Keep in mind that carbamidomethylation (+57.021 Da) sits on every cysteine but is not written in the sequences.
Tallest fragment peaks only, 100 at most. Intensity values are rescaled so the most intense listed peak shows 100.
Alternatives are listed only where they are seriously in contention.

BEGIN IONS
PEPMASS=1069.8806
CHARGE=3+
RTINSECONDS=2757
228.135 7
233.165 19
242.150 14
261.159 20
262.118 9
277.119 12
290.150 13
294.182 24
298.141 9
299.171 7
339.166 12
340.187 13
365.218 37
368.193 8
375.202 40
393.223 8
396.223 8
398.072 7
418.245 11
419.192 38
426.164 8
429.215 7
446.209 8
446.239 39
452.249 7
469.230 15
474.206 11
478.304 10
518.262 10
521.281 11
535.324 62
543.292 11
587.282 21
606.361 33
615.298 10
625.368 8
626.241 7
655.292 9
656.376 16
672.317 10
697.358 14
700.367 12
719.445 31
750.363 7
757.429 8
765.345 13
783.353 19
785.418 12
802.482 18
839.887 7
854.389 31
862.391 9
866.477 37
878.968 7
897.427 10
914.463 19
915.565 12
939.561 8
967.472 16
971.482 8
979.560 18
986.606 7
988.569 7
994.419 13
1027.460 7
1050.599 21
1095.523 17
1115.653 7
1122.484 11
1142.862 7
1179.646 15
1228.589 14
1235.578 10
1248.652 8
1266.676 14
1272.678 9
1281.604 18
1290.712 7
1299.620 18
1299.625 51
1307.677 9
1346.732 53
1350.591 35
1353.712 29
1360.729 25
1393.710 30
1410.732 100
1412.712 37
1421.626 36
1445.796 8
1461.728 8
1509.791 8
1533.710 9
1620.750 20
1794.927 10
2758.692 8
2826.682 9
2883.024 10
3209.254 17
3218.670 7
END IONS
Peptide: LFNAPIEEGEQAIGAGTVGSSEAIM[Oxidation]LAGLAFK
Est. probability: 0.99
Modified residues: oxidation on M25 | Elemental formula: C142H227N35O47S | Mass error: +0.9 ppm | Explained intensity: 57% | Cleavages seen: 25 of 31 | Protein match: Glutamate decarboxylase (LOC112294445, A0A2K1J524) | Location: 111-142 | Residues whose order the peaks leave open: L1-F2, E10-Q11, G14-T17, F31-K32
What each peak is:
m/z 1410.732: y14
m/z 535.324: y5
m/z 1346.732: y14-64
m/z 375.202: b3
m/z 446.239: b4
m/z 1412.712: b13
m/z 365.218: y3
m/z 866.477: y8
m/z 606.361: y6
m/z 719.445: y7
m/z 1393.710: y14-17
m/z 1353.712: y13
m/z 294.182: y2
m/z 1050.599: y10
m/z 261.159: b2
m/z 914.463: b8
m/z 233.165: a2
m/z 1281.604: b12-18
m/z 979.560: y9
m/z 1299.620: b12
m/z 802.482: y8-64
m/z 656.376: b6
m/z 469.230: int. PIEE
m/z 1179.646: y11
m/z 697.358: y14-17(2+)
m/z 242.150: int. AIG
m/z 1228.589: b11
m/z 1266.676: y12
m/z 340.187: int. PIE
m/z 785.418: b7
m/z 915.565: y9-64
m/z 543.292: b5
m/z 418.245: a4
m/z 897.427: b8-17
m/z 478.304: y4
m/z 655.292: int. PIEEGE
m/z 262.118: int. FN
m/z 1445.796: y15-64
m/z 396.223: int. NAPI
m/z 757.429: a7
m/z 971.482: b9
m/z 1509.791: y15
m/z 299.171: int. IGAG
m/z 986.606: y10-64
m/z 429.215: b4-17

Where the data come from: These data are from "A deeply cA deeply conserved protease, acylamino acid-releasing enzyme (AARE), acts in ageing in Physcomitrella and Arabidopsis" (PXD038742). The study examines the role of acylamino acid-releasing enzymes (AARE), proteases acting on oxidized proteins, in plant ageing in the moss Physcomitrella and in Arabidopsis. Proteomics here covers immunoprecipitations of Citrine-tagged PpAARE isoforms from Physcomitrella protonema to identify the tagged protein and its interaction partners, including other AARE isoforms. Experimental condition: organism: Physcomitrella patens. Proteins were cut into peptides with trypsin. Mass spectrometer used: Q Exactive.